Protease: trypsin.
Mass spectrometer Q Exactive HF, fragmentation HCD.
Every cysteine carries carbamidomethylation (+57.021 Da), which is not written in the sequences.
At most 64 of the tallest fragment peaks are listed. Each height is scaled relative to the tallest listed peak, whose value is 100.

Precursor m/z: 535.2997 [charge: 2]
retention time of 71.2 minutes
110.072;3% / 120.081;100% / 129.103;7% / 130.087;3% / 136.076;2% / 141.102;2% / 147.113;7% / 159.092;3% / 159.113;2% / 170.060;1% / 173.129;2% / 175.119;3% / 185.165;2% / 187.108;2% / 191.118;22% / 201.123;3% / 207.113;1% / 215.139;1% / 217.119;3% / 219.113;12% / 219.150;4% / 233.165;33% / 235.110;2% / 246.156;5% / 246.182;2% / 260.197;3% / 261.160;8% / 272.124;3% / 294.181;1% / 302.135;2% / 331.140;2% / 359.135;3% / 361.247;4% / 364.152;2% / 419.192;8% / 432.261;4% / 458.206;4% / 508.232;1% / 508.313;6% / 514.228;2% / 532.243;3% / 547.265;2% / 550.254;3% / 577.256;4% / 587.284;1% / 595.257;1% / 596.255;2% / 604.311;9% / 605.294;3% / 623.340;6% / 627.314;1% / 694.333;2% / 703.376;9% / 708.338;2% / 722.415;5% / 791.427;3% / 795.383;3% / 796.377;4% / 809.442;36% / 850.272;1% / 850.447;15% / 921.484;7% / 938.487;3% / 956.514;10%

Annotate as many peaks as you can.
imm F 120.081
y7 809.442
a2 233.165
y8 956.514
b2 261.160
y1-H2O 129.103
y1 147.113
y5 623.340
y4 508.313
y6 722.415
y3 361.247
y2 260.197
y7-H2O 791.427
y1-NH3 130.087
internal-SVD 302.135
internal-SV-CO 159.113
internal-DFT 364.152
internal-SV 187.108
internal-FS 235.110
internal-FS-CO 207.113
internal-TL 215.139

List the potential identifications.
LFSVDFTLK (prob. 0.99)

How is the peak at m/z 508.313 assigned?
The peak at m/z 508.313 is y4: the last 4 residues (FTLK), charge 1+.

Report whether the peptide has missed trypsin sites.
There are none.

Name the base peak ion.
Peak m/z 120.081 -> imm F: the immonium ion of phenylalanine.

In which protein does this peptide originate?
C-type mannose receptor 2 isoform X1 (LOC100537272, A0AC58IBQ2), residues 1388 to 1396.